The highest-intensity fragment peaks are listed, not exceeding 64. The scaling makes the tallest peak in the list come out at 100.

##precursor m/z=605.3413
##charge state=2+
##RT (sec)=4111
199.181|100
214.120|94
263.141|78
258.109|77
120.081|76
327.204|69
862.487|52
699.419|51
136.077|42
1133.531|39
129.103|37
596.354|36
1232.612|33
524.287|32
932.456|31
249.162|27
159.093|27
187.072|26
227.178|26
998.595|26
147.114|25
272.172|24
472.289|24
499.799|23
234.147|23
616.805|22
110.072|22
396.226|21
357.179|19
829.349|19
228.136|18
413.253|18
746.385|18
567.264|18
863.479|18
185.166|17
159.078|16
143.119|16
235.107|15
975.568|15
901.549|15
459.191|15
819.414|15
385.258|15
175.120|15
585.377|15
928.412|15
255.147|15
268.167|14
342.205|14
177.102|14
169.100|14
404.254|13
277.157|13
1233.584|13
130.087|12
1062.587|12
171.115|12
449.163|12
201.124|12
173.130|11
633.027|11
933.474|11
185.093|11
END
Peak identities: {"y_1 +R": 175.120, "y_2 +P": 272.172, "y_3 +L": 385.258, "y_4 +S": 472.289, "y_5 +L": 585.377, "y_6 +N": 699.419, "y_7 +Y": 862.487, "y_8 +I": 975.568, "y_9 +S": 1062.587, "b_2 +FS": 235.107, "y_2-NH3": 255.147, "imm(F)": 120.081, "imm(Y)": 136.077}
Match: FSIYNLSLPR, probability 90%
Modifications: none; Intensity explained: 22%; Bond coverage: 9 of 9; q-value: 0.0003; Species: Saccharomyces cerevisiae; Precursor neutral mass: 1208.668 Da

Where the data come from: Sampled organism(s): Saccharomyces cerevisiae. Conditions of this sample: material: mitochondria; genotype: wild type; method: Orbitrap Exploris 480, DDA positive mode. The digest was prepared with trypsin. Which fragmentation method? HCD.